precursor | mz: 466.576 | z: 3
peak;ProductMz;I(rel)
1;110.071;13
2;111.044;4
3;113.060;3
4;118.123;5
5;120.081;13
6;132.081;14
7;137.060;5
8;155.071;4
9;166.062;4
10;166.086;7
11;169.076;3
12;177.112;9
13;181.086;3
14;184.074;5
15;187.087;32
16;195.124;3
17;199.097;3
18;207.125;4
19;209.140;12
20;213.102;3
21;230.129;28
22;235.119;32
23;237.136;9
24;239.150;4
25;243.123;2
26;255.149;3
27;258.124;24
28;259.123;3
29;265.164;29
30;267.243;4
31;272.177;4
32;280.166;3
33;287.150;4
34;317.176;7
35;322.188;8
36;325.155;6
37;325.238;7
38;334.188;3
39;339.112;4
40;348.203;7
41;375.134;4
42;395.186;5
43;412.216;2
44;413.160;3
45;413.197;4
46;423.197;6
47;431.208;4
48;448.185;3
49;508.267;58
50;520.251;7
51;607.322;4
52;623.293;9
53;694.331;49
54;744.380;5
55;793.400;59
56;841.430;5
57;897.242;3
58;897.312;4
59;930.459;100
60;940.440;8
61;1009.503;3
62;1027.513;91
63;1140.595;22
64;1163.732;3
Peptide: AWLPHVADFRW - high
Molecular formula: C69H92N18O14
Monoisotopic mass: 1396.7040 Da
Backbone bonds with an ion: 7 of 10
From protein: COMM domain-containing protein 5 (COMMD5, Q9GZQ3)
Location: 147-157
Protein's organism: Homo sapiens
Neutral mass: 1396.706 Da
Ion assignments: H immonium (110.071) | F immonium (120.081) | y_1-H2O (187.087) | internal PH-CO (207.125) | internal HV-CO (209.140) | a_2 (230.129) | internal PH (235.119) | internal HV (237.136) | b_2 (258.124) | internal PHV (334.188) | internal LPH (348.203) | internal HVAD (423.197) | y_3 (508.267) | internal PHVAD (520.251) | y_4 (623.293) | y_5 (694.331) | y_6 (793.400) | y_7 (930.459) | y_8-H2O (1009.503) | y_8 (1027.513) | y_9 (1140.595)

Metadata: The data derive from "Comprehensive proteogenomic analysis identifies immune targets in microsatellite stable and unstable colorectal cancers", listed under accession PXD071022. This one is from Homo sapiens. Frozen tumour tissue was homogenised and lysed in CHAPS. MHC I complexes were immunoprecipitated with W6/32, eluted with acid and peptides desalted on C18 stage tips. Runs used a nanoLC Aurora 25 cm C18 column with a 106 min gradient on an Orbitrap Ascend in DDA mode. These peptides were analyzed without prior protease digestion. These spectra were measured on Orbitrap Ascend.